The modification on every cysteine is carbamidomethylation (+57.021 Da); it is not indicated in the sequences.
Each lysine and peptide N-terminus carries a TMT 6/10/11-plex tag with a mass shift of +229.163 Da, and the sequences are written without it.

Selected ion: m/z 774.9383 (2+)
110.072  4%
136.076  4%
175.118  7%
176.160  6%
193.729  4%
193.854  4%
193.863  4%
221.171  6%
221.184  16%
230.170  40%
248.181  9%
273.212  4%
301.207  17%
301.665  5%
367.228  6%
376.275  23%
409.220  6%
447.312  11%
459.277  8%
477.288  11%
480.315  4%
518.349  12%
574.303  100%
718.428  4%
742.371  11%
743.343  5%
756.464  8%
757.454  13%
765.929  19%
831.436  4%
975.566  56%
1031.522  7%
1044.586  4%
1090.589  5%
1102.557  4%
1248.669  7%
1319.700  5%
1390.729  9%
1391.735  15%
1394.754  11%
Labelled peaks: 230.170 [cleaved tag], 273.212 [a1], 301.207 [b1], 376.275 [y1], 447.312 [y2], 459.277 [b3], 518.349 [y3], 574.303 [b4], 718.428 [y5], 765.929 [prec-H2O++], 831.436 [b7], 975.566 [y8], 1031.522 [b9], 1090.589 [y9], 1102.557 [b10], 1248.669 [y11]
Best candidate: AGTN(deam)GSLAEAAK (prob. 0.99)
Molecular formula: C60[13C]8H115N15[15N]2O23 | Monoisotopic mass: 1547.8561 Da | Precursor mass error: +3.8 ppm | Share of listed intensity explained: 65% | Order not fixed by the main ion series: G2-T3, G5-L7, A8-E9

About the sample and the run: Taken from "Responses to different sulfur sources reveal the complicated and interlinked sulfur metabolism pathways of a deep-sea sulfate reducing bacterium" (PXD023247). The biological material was derived from Oceanidesulfovibrio marinus. Sample details: run type: fraction series; strain: CS1; material: cells. Cleavage enzyme: trypsin. MS/MS on Q Exactive Plus, fragmentation by HCD.